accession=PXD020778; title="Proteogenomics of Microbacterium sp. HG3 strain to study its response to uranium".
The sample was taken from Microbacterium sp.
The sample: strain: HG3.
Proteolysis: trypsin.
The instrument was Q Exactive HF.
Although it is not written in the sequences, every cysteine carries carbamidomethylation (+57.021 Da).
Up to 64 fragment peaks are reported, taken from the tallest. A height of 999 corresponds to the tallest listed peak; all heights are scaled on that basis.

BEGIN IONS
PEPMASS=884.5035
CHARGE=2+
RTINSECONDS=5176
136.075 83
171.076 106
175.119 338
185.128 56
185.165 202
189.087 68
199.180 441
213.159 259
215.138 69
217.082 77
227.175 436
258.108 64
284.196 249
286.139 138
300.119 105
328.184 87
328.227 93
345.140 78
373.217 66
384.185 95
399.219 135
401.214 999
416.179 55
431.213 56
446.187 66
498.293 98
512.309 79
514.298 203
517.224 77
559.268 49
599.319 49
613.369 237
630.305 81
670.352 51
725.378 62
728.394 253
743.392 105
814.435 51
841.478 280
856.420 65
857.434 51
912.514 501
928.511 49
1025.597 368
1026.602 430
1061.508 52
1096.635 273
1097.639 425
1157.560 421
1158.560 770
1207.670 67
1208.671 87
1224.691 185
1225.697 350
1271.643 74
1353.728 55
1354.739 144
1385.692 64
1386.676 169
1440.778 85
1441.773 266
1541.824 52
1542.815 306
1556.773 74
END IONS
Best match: ILTSEQALALDVIPER, fair; alternatively IITSEQALALDVIPER, speculative
Observed mass: 1766.992 Da
Peak labels (best match):
171.08: int TS-H2O
175.12: y1
185.13: int AL
185.17: int VI-CO
189.09: int TS
199.18: a2
213.16: int VI
215.14: int LT
217.08: int SE
227.18: b2
258.11: int EQ
328.18: int LDV
328.23: b3
345.14: int SEQ
384.19: y3-NH3
401.21: y3
416.18: int SEQA
431.21: int LTSE
446.19: int TSEQ
514.30: y4
613.37: y5
725.38: b7-H2O
728.39: y6
743.39: b7
841.48: y7
912.51: y8
1025.60: y9
1026.60: y9 iso1
1096.64: y10
1207.67: y11-NH3
1208.67: y11-NH3 iso1
1224.69: y11
1353.73: y12
1440.78: y13
1541.82: y14